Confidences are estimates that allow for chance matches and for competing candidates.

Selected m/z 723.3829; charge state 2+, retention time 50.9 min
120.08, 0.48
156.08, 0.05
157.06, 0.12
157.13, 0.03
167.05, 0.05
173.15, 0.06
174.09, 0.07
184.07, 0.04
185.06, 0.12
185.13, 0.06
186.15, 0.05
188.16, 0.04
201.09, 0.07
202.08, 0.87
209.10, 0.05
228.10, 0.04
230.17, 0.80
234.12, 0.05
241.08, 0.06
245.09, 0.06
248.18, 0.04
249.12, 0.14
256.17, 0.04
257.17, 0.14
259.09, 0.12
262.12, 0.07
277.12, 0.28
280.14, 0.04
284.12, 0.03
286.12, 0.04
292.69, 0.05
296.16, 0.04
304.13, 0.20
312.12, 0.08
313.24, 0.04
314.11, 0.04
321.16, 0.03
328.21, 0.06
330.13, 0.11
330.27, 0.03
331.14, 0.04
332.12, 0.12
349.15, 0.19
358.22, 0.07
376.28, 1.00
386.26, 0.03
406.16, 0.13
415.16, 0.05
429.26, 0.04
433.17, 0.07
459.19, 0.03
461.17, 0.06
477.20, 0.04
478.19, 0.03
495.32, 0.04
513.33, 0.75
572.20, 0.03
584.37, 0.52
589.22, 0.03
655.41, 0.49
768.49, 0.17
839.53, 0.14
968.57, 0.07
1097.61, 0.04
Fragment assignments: 376.28: y1, 513.33: y2, 584.37: y3, 655.41: y4, 768.49: y5, 839.53: y6, 968.57: y7, 1097.61: y8, 202.08: b2, 349.15: b3, 478.19: b4, 495.32: y2-H2O, 184.07: b2-H2O, 185.06: b2-NH3, 331.14: b3-H2O, 332.12: b3-NH3, 461.17: b4-NH3, 589.22: b5-H2O, 174.09: a2, 321.16: a3, 157.13: internal AL-CO, 185.13: internal AL, 201.09: internal EA, 209.10: internal AH, 234.12: internal NF-CO, 241.08: internal EE-H2O, 249.12: internal FE-CO, 256.17: internal ALA, 259.09: internal EE, 262.12: internal NF, 277.12: internal FE, 280.14: internal AAH, 312.12: internal EEA-H2O, 330.13: internal EEA, 406.16: internal FEE, 477.20: internal FEEA, 120.08: Imm-F, 230.17: intact tag
Putative peptide: SNFEEALAAHK[+229.1629] (99%)
Modified residues: a TMT 6/10/11-plex tag on K11
Monoisotopic mass: 1444.7513 Da
Bonds covered: 9 of 10
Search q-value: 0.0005
Source protein: Protein disulfide-isomerase (P4hb, P09103)
Protein's organism: Mus musculus
Precursor neutral mass: 1444.751 Da
Order taken from the database: S1-N2

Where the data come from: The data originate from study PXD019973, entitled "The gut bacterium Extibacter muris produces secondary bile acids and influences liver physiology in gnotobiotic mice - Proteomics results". This one is from Mus musculus. The enzyme used for digestion was trypsin. Analysis was carried out on Q Exactive HF.